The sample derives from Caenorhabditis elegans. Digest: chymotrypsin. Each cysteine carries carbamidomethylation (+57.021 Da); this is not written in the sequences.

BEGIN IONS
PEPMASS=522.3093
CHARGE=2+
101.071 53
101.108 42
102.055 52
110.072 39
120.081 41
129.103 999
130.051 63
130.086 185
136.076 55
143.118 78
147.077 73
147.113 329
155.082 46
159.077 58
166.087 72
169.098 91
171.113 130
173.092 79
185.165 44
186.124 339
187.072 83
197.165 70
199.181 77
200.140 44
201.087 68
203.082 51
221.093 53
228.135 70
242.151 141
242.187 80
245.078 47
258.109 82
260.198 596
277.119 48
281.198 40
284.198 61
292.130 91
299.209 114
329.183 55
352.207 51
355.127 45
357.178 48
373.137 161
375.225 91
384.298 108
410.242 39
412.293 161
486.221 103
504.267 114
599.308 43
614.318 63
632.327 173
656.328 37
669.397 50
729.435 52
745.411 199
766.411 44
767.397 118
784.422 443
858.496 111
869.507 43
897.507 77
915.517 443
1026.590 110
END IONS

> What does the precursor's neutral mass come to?
In daltons, 1042.604, from (m/z − 1.00728) × 2.

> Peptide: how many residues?
Residues: 9.

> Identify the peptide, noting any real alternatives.
  KGLIQEDLK | very high, 99%

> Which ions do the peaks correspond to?
101.07 is immonium Q, 101.11 is a1, 102.06 is immonium E, 129.10 is y1-H2O, 130.09 is y1-NH3, 143.12 is int GL-CO, 147.11 is y1, 169.10 is b2-NH3, 171.11 is int GL, 186.12 is b2, 242.15 is int IQ, 242.19 is y2-H2O, 245.08 is int ED, 258.11 is int QE, 260.20 is y2, 281.20 is b3-H2O, 284.20 is int GLI, 299.21 is b3, 355.13 is int QED-H2O, 373.14 is int QED, 375.23 is y3, 384.30 is a4, 412.29 is b4, 486.22 is int IQED, 504.27 is y4, 614.32 is y5-H2O, 632.33 is y5, 669.40 is b6, 745.41 is y6, 766.41 is b7-H2O, 767.40 is b7-NH3, 784.42 is b7, 858.50 is y7, 869.51 is a8, 897.51 is b8, 915.52 is y8